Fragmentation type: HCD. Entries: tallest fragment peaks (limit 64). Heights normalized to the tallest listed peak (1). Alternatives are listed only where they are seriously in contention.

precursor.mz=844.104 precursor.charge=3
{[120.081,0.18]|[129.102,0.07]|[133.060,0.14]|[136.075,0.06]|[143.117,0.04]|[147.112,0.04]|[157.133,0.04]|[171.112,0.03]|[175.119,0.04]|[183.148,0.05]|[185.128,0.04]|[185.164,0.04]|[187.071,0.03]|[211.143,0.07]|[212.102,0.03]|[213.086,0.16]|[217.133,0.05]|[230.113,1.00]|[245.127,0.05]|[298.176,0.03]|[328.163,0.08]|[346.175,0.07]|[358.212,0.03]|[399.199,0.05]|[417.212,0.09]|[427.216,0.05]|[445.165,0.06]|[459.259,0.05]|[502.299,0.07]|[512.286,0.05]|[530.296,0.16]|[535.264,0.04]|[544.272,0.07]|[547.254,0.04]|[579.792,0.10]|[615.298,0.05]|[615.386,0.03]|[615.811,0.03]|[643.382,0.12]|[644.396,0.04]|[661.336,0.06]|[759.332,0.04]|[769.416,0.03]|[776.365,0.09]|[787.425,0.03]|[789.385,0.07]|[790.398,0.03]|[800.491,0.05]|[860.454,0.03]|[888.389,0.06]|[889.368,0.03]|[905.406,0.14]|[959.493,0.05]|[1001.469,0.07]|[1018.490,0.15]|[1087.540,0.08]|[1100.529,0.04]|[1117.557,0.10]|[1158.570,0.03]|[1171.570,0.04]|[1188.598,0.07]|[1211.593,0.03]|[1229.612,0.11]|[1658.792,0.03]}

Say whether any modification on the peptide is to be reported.
No modification to report.

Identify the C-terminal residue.
It is asparagine (N).

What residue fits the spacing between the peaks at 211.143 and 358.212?
The interval measures 147.069 and matches phenylalanine (F), residue mass 147.068.

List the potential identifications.
LPFTALGSGQDAALAVLEDRFQPN
Confidence: high, 99%

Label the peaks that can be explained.
120.08 -> Imm-F, 133.06 -> y1, 143.12 -> internal-LG-CO, 157.13 -> internal-AL-CO, 171.11 -> internal-LG, 183.15 -> a2, 185.13 -> internal-AL, 187.07 -> internal-DA, 211.14 -> b2, 212.10 -> y2-H2O, 213.09 -> y2-NH3, 217.13 -> internal-PF-CO, 230.11 -> y2, 245.13 -> internal-PF, 328.16 -> internal-PFT-H2O, 346.18 -> internal-PFT, 358.21 -> b3, 417.21 -> internal-PFTA, 459.26 -> b4, 502.30 -> a5, 512.29 -> b5-H2O, 530.30 -> b5, 615.39 -> a6, 643.38 -> b6, 661.34 -> y5, 759.33 -> y6-NH3, 769.42 -> b8-H2O, 776.37 -> y6, 787.43 -> b8, 888.39 -> y7-NH3, 905.41 -> y7, 1001.47 -> y8-NH3, 1018.49 -> y8, 1087.54 -> b11, 1100.53 -> y9-NH3, 1117.56 -> y9, 1158.57 -> b12, 1171.57 -> y10-NH3, 1188.60 -> y10, 1211.59 -> b13-H2O, 1229.61 -> b13